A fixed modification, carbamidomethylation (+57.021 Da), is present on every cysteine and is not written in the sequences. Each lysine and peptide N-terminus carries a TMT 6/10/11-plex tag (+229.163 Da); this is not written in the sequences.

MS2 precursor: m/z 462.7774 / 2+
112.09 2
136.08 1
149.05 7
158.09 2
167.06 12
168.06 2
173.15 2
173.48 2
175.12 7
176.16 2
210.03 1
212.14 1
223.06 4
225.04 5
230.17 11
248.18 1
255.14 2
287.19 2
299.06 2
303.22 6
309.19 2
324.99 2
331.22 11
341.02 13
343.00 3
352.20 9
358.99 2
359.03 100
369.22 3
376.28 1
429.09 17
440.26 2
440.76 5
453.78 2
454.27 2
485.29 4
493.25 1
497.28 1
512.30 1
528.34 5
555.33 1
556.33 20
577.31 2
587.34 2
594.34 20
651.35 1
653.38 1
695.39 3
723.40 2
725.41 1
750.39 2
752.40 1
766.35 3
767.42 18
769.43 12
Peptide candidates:
* TPGAPPR: 99%
Mods: only the fixed ones | Calculated monoisotopic mass: 923.5392 Da | Precursor error: +1.2 ppm | Matched intensity: 32% | Measured neutral mass: 923.540 Da
Assignments:
112.09: R-NH3 immonium
158.09: y1-NH3
175.12: y1
230.17: intact tag
255.14: y2-NH3
303.22: a1
331.22: b1
352.20: y3-NH3
369.22: y3
440.26: y4
453.78: precursor-H2O²⁺
485.29: b3
497.28: y5
528.34: a4
556.33: b4
577.31: y6-NH3
594.34: y6
653.38: b5

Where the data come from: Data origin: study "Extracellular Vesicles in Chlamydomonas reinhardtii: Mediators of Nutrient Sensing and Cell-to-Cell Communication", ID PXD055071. This sample is of Chlamydomonas reinhardtii origin. Sample details: material: extracellular vesicles from culture medium. Digestion was done with trypsin. The instrument was Orbitrap Fusion, and the fragmentation method was HCD.